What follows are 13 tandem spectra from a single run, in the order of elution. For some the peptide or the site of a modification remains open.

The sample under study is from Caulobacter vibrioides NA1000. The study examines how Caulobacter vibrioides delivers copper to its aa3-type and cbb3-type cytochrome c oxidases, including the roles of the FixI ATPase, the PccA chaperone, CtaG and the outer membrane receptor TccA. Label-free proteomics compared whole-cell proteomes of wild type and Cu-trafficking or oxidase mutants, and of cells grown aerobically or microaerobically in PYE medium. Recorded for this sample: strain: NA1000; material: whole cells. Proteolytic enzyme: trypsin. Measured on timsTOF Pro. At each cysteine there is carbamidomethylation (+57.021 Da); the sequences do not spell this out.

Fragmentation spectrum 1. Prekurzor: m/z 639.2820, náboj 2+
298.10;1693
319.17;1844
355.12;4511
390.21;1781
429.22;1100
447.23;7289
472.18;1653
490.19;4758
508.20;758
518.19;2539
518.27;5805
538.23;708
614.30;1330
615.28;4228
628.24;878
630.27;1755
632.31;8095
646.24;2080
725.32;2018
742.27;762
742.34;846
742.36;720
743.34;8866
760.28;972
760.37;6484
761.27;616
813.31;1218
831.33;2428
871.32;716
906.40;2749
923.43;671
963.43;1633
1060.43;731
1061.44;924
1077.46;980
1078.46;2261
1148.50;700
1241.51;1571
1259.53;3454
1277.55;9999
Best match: EAD[Dehydrated]GYQNAGASGR (likely, 70%); E[Dehydrated]ADGYQNAGASGR (unlikely, 15%)
Too few site-determining ions to place the modification firmly.
Labelled peaks, taking the likeliest candidate:
y3 319.17
y4 390.21
y5 447.23
y6 518.27
y7 632.31
y8 760.37
y9 923.43
y11 1077.46
y12 1148.50
b3 298.10
b4 355.12
b5 518.19
b6 646.24
b7 760.28
b8 831.33
y5-18 429.22
y7-18 614.30
y7-17 615.28
y8-18 742.36
y8-17 743.34
y9-17 906.40
y10-17 963.43
y11-17 1060.43
b6-18 628.24
b7-18 742.27
b8-18 813.31
b9-17 871.32
a5 490.19
prec-18^2 630.27
prec 1277.55
y11-17 M+1 1061.44

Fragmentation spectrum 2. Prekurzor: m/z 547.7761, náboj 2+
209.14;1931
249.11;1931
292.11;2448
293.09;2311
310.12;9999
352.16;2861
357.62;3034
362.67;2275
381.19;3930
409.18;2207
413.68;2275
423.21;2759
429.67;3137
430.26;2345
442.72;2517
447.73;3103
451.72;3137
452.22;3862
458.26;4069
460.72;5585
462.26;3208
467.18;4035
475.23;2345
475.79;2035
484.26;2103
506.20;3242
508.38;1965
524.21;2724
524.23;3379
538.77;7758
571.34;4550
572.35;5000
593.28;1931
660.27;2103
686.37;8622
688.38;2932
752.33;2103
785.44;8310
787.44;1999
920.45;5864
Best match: GDHVDLDT[Dehydrated]LK (probable, 85%); something unlisted (unlikely, 15%)
Calculated mass: 1093.5404 Da
Labelled peaks:
y4 458.26
y5 571.34
y6 686.37
y7 785.44
b3 310.12
b4 409.18
b5 524.21
b7 752.33
b3-18 292.11
b5-18 506.20
a4 381.19
prec-18^2 538.77

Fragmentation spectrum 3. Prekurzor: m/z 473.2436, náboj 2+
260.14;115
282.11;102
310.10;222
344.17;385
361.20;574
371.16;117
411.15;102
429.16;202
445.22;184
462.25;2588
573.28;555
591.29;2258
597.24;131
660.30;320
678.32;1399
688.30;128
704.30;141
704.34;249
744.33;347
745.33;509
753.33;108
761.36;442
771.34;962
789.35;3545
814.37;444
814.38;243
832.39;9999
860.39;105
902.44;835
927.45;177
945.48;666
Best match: IAT[Dehydrated]SETWR (probable, 90%)
Calculated mass: 944.4716 Da
Labelled peaks:
y2 361.20
y3 462.25
y4 591.29
y5 678.32
y6 761.36
y7 832.39
y2-17 344.17
y3-17 445.22
y4-18 573.28
y6-17 744.33
y7-18 814.38
prec 945.48
int. AT[Dehydrated]SE 371.16

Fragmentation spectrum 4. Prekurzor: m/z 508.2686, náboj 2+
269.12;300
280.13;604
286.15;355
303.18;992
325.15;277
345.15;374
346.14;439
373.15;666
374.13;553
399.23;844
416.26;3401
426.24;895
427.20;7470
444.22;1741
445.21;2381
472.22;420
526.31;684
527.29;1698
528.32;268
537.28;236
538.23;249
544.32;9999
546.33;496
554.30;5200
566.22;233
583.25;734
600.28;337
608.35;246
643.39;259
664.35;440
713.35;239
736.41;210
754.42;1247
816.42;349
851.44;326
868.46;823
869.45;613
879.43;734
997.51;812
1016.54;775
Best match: FD[Dehydrated]QVQLQR (probable, 90%)
Calculated mass: 1014.5247 Da
Labelled peaks:
y2 303.18
y3 416.26
y4 544.32
y5 643.39
y7 868.46
b3 373.15
b4 472.22
b5 600.28
b6 713.35
y2-17 286.15
y3-17 399.23
y4-18 526.31
y4-17 527.29
y6-17 754.42
y7-17 851.44
b5-17 583.25
a3 345.15
a4 444.22
int. D[Dehydrated]QV 325.15

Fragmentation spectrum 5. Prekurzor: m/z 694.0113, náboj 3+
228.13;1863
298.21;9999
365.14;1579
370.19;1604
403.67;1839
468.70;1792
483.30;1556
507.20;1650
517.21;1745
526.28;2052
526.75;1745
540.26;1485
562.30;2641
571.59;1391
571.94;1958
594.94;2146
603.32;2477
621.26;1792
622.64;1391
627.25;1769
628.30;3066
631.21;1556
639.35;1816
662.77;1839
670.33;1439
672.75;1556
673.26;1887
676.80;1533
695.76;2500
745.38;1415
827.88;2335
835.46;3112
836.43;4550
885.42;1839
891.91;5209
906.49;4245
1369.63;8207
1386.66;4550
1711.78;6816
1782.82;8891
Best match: VVVAGGQ[Deamidated]ESMSQAPHAQNLR (likely, 75%); something unlisted (unlikely, 25%)
Labelled peaks:
y8 906.49
y12^2 670.33
y15^2 827.88
y16 1711.78
y17 1782.82
y17^2 891.91
b3 298.21
b6 483.30
int. VAG 228.13

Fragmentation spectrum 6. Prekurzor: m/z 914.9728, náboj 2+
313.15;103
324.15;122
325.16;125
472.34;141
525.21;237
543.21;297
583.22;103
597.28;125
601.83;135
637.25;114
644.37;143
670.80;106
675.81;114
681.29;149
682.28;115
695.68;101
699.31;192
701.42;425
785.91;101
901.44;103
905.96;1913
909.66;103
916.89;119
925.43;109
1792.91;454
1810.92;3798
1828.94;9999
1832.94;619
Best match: QGGQGN[Deamidated]GVGSSVVTEVKPK (possible, 45%); QGGQ[Deamidated]GNGVGSSVVTEVKPK (unlikely, 5%); something unlisted (possible, 50%)
Too few site-determining ions to place the modification firmly.
Labelled peaks, taking the likeliest candidate:
y6 701.42
b6 543.21
b8 699.31
b6-18 525.21
b7-17 583.22
b8-18 681.29
b8-17 682.28
prec-18^2 905.96
prec 1828.94

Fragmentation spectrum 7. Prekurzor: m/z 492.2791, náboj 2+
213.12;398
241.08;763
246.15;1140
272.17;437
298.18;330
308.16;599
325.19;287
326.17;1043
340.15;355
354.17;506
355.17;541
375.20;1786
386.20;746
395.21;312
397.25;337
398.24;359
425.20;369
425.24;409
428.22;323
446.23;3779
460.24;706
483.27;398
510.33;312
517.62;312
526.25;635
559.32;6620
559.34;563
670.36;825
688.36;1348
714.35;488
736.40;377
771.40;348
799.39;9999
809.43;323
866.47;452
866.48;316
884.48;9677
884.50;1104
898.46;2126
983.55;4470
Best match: VLT[Dehydrated]ELAEAR (probable, 85%); something unlisted (unlikely, 15%)
Calculated mass: 982.5447 Da
Labelled peaks:
y2 246.15
y3 375.20
y4 446.23
y5 559.32
y6 688.36
y7 771.40
y7^2 386.20
y8 884.48
b4 425.24
b8 809.43
y4-18 428.22
y6-18 670.36
y8-18 866.47
prec-18^2 483.27
prec 983.55
int. LT[Dehydrated]E-18 308.16
int. LT[Dehydrated]E 326.17

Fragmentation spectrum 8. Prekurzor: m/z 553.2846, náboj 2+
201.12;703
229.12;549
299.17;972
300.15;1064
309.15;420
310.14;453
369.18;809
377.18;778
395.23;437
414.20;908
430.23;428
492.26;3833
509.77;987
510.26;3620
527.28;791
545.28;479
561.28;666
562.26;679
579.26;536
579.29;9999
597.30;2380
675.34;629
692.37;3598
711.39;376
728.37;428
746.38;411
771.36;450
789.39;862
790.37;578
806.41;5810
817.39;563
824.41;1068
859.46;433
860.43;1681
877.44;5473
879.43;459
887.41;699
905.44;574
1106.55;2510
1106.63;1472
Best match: DLANLSAT[Dehydrated]YR (possible, 55%); DLANLS[Dehydrated]ATYR (unlikely, 30%); something unlisted (unlikely, 15%)
Too few site-determining ions to place the modification firmly.
Labelled peaks, taking the likeliest candidate:
y4 492.26
y5 579.29
y6 692.37
y7 806.41
y8 877.44
b2 229.12
b3 300.15
b4 414.20
b5 527.28
y5-18 561.28
y5-17 562.26
y6-17 675.34
y7-17 789.39
y8-17 860.43
y8-18^2 430.23
b5-17 510.26
b6-17 597.30
a2 201.12
int. LAN 299.17

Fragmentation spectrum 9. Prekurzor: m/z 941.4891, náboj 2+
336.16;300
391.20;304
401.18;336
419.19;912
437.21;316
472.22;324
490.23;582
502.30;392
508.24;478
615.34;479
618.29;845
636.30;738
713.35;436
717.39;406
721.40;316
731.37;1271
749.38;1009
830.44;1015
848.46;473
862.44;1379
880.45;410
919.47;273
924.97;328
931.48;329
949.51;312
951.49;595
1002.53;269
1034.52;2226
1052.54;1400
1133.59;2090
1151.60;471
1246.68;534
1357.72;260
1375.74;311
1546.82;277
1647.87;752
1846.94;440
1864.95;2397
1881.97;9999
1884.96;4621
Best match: AYTTAQLVT[Dehydrated]AYTNANLGK (probable, 85%); something unlisted (unlikely, 15%)
Calculated mass: 1880.9632 Da
Labelled peaks:
y5 502.30
y7 717.39
y8 880.45
y9 951.49
y10 1034.52
y11 1133.59
y12 1246.68
y15 1546.82
y16 1647.87
b3 336.16
b4 437.21
b5 508.24
b6 636.30
b7 749.38
b8 848.46
b9 931.48
b10 1002.53
y8-18 862.44
y13-17 1357.72
b4-18 419.19
b5-18 490.23
b6-18 618.29
b7-18 731.37
b8-18 830.44
prec 1881.97

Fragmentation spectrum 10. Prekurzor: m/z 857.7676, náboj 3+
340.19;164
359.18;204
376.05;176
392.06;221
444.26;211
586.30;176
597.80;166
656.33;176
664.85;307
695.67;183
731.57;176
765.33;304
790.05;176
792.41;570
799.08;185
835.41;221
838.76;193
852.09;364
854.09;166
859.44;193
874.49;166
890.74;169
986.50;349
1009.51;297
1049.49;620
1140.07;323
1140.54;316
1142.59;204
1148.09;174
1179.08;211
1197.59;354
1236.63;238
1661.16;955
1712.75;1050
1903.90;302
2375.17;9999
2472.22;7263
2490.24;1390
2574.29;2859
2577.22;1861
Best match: VPPGGFIAMAQPLKDGQVT[Dehydrated]FDDGTK (unlikely, 10%); VPPGGFIAMAQPLKDGQVTFDDGT[Dehydrated]K (unlikely, 10%); VPPGGFIAMAQPLKDGQVTFD[Dehydrated]DGTK (unlikely, 5%); VPPGGFIAMAQPLKDGQVTFDD[Dehydrated]GTK (unlikely, 5%); something unlisted (likely, 70%)
Too few site-determining ions to place the modification firmly.
Labelled peaks, taking the likeliest candidate:
y7 765.33
y10 1049.49
y18 1903.90
y23 2375.17
y24 2472.22
y24^2 1236.63
y23-18^2 1179.08
prec-17^3 852.09

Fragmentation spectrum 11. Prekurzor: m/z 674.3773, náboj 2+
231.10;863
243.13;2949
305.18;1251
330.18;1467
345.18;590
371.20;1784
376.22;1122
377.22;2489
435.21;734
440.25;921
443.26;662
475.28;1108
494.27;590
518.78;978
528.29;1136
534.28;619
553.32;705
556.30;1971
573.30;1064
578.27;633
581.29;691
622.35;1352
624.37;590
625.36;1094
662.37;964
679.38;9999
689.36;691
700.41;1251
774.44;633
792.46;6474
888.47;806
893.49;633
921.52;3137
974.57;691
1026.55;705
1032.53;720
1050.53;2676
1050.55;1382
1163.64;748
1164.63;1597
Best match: ALIEQ[Deamidated]LGFVAASK (confident, 98%)
Calculated mass: 1346.7446 Da
Labelled peaks:
y3 305.18
y4 376.22
y6 622.35
y7 679.38
y8 792.46
y10 1050.55
y11 1163.64
b5 556.30
y10-18 1032.53
b10-17 1026.55

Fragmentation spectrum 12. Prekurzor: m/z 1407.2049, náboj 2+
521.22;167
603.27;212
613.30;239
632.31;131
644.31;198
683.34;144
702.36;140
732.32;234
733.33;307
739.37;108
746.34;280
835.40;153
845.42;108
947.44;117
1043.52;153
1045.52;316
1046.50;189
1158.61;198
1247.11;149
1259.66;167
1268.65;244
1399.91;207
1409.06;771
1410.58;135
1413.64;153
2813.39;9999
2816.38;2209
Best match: YNPDIEITVITPAQVDQAVN[Deamidated]GGAGVDR (unlikely, 35%); something unlisted (likely, 65%)
Labelled peaks:
y8 746.34
y9 845.42
y25^2 1268.65
b5 603.27
b6 732.32
b9 1045.52
b10 1158.61
b11 1259.66
y7-18 613.30
prec 2813.39

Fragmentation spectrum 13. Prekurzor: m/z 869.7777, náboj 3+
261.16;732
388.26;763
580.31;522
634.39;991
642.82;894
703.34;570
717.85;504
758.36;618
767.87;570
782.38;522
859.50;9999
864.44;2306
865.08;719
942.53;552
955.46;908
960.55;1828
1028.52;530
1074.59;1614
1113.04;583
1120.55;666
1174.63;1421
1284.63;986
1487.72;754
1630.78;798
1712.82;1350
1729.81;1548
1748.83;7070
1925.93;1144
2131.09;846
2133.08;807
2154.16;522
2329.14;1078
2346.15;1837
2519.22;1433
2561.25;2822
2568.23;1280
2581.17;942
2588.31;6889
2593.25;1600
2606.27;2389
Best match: FLSQ[Deamidated]PFHVAEQFTNTPGAFVQLK (likely, 65%); FLSQPFHVAEQFTNTPGAFVQLK picked at isotope +1 (unlikely, 20%); something unlisted (unlikely, 15%)
The 1 Da shift has two readings: isotope or deamidation.
Labelled peaks, taking the likeliest candidate:
y3 388.26
y5 634.39
y8 859.50
y9 960.55
y10 1074.59
y19 2131.09
b2 261.16
b9 1028.52
b15 1748.83
y9-18 942.53
y21-18 2329.14
b6-18 703.34
b13-18^2 758.36